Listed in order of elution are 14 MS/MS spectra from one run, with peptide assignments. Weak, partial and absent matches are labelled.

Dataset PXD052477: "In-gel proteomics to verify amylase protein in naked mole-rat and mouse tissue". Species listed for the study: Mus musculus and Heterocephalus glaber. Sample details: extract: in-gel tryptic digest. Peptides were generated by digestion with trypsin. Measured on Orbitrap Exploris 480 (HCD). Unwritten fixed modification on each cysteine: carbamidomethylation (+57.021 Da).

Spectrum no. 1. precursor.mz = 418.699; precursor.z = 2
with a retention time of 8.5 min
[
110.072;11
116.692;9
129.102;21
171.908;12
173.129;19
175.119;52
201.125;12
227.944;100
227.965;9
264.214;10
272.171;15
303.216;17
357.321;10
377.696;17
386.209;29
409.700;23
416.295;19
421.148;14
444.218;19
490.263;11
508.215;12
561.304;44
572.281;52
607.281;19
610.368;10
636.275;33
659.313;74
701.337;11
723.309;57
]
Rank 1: ISGAGM[Oxidation]ER
Probability: 70%
Peaks accounted for:
ion	m/z
a2	173.129
y1	175.119
b2	201.125
b5	386.209
prec-H2O(2+)	409.700
y4-CH4SO	444.218
y4	508.215
y6-CH4SO	572.281
y6	636.275
y7-CH4SO	659.313
y7	723.309

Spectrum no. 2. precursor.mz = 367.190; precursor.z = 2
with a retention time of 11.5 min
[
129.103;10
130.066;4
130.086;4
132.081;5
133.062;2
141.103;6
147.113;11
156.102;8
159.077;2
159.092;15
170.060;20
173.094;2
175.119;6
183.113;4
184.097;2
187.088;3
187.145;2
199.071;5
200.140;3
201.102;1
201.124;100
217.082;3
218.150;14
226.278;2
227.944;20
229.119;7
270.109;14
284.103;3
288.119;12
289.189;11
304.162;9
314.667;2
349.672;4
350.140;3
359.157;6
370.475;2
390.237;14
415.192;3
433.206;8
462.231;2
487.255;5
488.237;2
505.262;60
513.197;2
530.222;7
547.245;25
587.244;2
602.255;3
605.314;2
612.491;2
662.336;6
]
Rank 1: DIDTAAK
Probability: 90%
Peaks accounted for:
ion	m/z
y1-H2O	129.103
y1-NH3	130.086
y1	147.113
internal TA	173.094
internal DT-H2O	199.071
y2-H2O	200.140
a2	201.124
internal DT	217.082
y2	218.150
b2	229.119
internal DTA-H2O	270.109
internal DTA	288.119
y3	289.189
internal DTAA	359.157
y4	390.237
y5-H2O	487.255
y5-NH3	488.237
y5	505.262

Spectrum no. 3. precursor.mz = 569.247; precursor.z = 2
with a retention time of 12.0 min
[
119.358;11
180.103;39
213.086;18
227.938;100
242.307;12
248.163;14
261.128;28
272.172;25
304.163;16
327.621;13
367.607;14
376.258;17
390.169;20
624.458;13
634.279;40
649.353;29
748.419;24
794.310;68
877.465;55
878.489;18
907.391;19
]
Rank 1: ETICSQDER
Probability: 95%
Peaks accounted for:
ion	m/z
b2-H2O	213.086
y2	304.163
y5	634.279
y6	794.310
y7	907.391
Another precursor seems to contribute: LM[Oxidation]EVSADKTK (2+, m/z 569.30): y2 248.163, b2 261.128, y3 376.258, b3 390.169, y6 649.353, y7 748.419, y8 877.465

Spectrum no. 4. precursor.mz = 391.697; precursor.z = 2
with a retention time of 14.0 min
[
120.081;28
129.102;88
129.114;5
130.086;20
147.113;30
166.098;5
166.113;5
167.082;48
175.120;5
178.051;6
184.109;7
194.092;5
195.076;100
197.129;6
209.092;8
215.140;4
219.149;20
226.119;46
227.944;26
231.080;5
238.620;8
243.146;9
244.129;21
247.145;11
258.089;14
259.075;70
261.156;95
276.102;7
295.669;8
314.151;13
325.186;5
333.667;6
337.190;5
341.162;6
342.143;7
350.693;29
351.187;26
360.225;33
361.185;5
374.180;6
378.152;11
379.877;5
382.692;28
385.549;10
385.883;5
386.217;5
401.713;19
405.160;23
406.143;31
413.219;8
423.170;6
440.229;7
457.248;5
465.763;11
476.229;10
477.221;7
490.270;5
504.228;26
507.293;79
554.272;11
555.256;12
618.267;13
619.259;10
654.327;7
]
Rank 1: unidentified

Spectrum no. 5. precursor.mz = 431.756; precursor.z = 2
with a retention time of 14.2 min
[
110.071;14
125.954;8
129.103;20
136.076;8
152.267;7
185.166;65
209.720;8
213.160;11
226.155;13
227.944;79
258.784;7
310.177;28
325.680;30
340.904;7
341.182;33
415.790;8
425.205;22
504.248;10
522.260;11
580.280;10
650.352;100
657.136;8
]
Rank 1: VIPKDYK
Probability: 35%
Peaks accounted for:
ion	m/z
y1-H2O	129.103
Imm-Y	136.076
a2	185.166
b2	213.160
internal PK	226.155
y2	310.177
y5(2+)	325.680
internal PKD	341.182
y3	425.205
internal PKDY	504.248
y5	650.352

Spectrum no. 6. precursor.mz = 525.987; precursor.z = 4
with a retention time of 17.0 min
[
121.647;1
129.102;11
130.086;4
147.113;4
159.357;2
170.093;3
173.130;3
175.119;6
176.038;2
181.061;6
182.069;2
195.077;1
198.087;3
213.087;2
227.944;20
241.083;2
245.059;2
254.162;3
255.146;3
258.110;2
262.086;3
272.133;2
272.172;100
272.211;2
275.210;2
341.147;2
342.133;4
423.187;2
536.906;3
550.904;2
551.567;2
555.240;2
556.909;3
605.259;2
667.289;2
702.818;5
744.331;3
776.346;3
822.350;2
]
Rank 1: unknown

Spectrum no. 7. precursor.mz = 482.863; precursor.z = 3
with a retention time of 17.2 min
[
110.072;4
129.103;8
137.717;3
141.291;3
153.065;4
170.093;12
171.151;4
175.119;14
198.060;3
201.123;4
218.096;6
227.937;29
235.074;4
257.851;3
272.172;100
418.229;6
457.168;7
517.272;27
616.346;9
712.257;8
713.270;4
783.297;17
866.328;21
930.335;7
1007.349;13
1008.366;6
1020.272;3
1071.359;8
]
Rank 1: unidentified

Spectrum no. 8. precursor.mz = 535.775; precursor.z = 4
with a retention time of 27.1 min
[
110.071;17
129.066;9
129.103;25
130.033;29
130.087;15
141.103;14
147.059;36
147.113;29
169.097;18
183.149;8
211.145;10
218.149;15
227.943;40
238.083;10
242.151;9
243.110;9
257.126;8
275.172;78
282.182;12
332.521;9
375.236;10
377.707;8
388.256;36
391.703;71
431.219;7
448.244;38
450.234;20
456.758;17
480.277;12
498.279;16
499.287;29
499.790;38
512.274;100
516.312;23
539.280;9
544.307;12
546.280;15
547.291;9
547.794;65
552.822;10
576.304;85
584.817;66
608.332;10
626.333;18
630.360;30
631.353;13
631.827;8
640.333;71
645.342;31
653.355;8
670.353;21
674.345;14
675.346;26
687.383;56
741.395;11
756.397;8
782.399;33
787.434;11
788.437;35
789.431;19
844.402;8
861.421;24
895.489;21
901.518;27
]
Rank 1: unidentified

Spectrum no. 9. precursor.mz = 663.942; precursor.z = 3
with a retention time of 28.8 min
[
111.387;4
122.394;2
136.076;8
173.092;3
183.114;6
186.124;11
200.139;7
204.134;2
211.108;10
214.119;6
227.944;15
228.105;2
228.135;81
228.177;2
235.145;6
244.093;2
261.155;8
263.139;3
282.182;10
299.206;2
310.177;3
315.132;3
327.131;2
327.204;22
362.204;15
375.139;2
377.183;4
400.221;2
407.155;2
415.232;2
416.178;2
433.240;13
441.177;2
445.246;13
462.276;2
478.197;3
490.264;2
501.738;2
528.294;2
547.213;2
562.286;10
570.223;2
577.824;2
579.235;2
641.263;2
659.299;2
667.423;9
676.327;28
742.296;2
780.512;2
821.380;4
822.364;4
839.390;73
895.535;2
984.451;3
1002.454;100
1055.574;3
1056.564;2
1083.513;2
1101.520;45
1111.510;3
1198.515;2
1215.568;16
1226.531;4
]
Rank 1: no reliable match
Several fragments fit a peptide of similar m/z: INVYYNEATGGK (2+, m/z 664.83): y2 204.134, b2 228.135, y3 261.155, b3 327.204, y4 362.204, y5 433.240, b4 490.264, y6 562.286, y7 676.327, y8 839.390, y9 1002.454, y10 1101.520, y11 1215.568

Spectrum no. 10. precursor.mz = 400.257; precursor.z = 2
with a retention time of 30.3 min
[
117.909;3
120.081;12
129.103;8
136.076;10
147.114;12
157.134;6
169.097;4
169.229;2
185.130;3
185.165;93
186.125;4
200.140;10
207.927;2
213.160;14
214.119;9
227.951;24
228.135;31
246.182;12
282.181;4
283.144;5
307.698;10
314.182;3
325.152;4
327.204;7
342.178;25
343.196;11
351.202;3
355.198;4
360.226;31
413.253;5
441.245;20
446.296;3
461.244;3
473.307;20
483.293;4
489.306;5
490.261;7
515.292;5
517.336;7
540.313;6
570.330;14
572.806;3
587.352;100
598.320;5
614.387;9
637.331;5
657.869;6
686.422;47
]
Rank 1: LVNLNVK
Probability: 95%
Peaks accounted for:
ion	m/z
y1-H2O	129.103
y1	147.114
a2	185.165
internal VN-CO	186.125
internal NL-CO	200.140
b2	213.160
internal VN	214.119
internal NL	228.135
y2	246.182
b3	327.204
internal NLN	342.178
y3-NH3	343.196
y3	360.226
internal VNLN	441.245
y4	473.307
y5-NH3	570.330
y5	587.352
y6	686.422

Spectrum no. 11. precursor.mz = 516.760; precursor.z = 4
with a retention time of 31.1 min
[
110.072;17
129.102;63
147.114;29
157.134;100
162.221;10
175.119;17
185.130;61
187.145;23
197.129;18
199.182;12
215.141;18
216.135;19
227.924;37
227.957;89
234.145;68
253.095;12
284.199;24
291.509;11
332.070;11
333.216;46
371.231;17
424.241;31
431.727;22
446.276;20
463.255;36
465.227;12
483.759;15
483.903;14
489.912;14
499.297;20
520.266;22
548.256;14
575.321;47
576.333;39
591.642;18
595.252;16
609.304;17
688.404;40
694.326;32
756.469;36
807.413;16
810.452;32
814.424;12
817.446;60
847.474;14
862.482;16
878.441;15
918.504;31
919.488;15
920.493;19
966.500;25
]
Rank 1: no reliable match

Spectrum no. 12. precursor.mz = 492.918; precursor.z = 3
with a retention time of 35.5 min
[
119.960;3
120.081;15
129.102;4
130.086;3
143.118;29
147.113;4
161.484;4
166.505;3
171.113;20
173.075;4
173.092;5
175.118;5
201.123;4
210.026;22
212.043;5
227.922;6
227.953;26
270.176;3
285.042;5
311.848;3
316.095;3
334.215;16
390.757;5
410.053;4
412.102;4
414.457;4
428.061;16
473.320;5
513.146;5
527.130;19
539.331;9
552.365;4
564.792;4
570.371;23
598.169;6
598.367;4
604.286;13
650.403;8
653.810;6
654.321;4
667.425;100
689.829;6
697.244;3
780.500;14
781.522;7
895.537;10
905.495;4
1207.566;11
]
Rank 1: no reliable match

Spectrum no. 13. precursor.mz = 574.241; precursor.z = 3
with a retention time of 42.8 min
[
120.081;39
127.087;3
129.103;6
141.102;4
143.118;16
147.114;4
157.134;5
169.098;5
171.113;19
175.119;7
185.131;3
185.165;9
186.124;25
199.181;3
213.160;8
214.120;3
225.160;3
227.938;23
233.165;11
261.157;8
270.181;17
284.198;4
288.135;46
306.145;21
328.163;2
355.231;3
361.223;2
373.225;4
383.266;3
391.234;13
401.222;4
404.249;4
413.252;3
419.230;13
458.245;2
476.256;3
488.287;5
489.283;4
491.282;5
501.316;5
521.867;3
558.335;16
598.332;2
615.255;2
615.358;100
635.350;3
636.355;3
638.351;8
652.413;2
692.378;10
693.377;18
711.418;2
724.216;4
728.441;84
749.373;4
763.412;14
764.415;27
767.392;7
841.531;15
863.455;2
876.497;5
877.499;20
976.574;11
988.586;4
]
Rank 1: unassigned
Several fragments fit a peptide of similar m/z: AVVLAGFGGLNK (2+, m/z 573.34): y1 147.114, b2 171.113, y2 261.157, b3 270.181, b4 383.266, y6 635.350, y7 692.378, y8 763.412, y9 876.497

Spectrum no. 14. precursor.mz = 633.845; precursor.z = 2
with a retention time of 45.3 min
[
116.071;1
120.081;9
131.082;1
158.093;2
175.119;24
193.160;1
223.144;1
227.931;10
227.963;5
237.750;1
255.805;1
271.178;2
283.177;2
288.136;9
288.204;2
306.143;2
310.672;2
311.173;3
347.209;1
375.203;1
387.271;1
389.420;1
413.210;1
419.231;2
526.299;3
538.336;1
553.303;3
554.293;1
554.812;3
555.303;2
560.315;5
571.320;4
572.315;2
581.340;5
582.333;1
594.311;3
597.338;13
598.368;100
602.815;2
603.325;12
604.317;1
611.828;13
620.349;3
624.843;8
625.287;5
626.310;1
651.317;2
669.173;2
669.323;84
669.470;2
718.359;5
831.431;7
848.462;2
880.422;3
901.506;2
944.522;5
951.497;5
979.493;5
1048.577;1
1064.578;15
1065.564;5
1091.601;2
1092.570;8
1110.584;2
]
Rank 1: none found